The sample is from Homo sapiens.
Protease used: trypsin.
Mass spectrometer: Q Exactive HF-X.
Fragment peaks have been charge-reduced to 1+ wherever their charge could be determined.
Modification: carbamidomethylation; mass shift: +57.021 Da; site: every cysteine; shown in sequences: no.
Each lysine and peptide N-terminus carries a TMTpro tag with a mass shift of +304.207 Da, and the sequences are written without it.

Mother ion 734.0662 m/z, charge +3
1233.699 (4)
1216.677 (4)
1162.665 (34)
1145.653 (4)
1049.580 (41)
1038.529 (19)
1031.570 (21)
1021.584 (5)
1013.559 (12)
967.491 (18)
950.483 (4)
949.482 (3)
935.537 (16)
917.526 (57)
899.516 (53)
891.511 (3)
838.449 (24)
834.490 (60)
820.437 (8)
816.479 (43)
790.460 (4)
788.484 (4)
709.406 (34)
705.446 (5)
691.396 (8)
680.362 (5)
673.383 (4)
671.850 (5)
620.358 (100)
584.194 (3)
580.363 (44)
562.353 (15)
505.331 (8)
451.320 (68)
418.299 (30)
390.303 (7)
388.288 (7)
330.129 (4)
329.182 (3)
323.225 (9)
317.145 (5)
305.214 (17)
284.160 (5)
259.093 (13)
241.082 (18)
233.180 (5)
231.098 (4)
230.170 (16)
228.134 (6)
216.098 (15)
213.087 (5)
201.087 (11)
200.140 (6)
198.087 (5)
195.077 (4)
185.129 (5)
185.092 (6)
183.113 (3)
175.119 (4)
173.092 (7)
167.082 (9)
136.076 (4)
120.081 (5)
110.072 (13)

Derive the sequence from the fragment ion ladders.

The precursor at m/z 734.0662, charge 3+, has a neutral mass of 2199.177 Da.

y series, C-terminal end first, starting from the mass of water plus a proton (19.018):
y1 451.320: +432.302 = K(+304.21)
y2 580.363: +129.043 = E
y3 709.406: +129.043 = E
y4 838.449: +129.043 = E
y5 967.491: +129.042 = E
y6 1038.529: +71.038 = A
How far from the last y ion to MH+? 1161.66 = a gap of unknown composition

With a proton (1.007) as the starting point, the b ladder from the N-terminus reads:
b1 418.299: +417.292 = L/I with the terminal +304.21
b2 505.331: +87.032 = S
b3 620.358: +115.027 = D
b5 834.490: +214.132 = a gap that could be L/I + T
b6 935.537: +101.047 = T
b7 1049.580: +114.043 = N
b8 1162.665: +113.085 = L/I
b9 1233.699: +71.034 = A

These steps get as far as LSD<gap 214.132>TNLAEEEEK, leaving the gaps open. L is written for L/I.

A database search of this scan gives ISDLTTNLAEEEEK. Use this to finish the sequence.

Gap 214.132 -> LT (214.132)
Total: 2199.177 Da calculated, 2199.177 Da from the precursor.

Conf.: very high, 99%
Fragment ions: 173.092 is int(AE-CO) | 185.129 is int(LA) | 198.087 is int(TN-H2O) | 200.140 is int(NL-CO) | 201.087 is int(AE) | 216.098 is int(TN) | 228.134 is int(NL) | 231.098 is int(EE-CO) | 241.082 is int(EE-H2O) | 259.093 is int(EE) | 305.214 is tag ion | 317.145 is int(TTN) | 329.182 is int(TNL) | 330.129 is int(AEE) | 390.303 is a1+ | 418.299 is b1+ | 451.320 is y1+ | 505.331 is b2+ | 562.353 is y2-H2O+ | 580.363 is y2+ | 620.358 is b3+ | 691.396 is y3-H2O+ | 709.406 is y3+ | 816.479 is b5-H2O+ | 820.437 is y4-H2O+ | 834.490 is b5+ | 838.449 is y4+ | 917.526 is b6-H2O+ | 935.537 is b6+ | 949.482 is y5-H2O+ | 950.483 is y5-H2O+ iso1 | 967.491 is y5+ | 1021.584 is a7+ | 1031.570 is b7-H2O+ | 1038.529 is y6+ | 1049.580 is b7+ | 1162.665 is b8+ | 1216.677 is b9-NH3+ | 1233.699 is b9+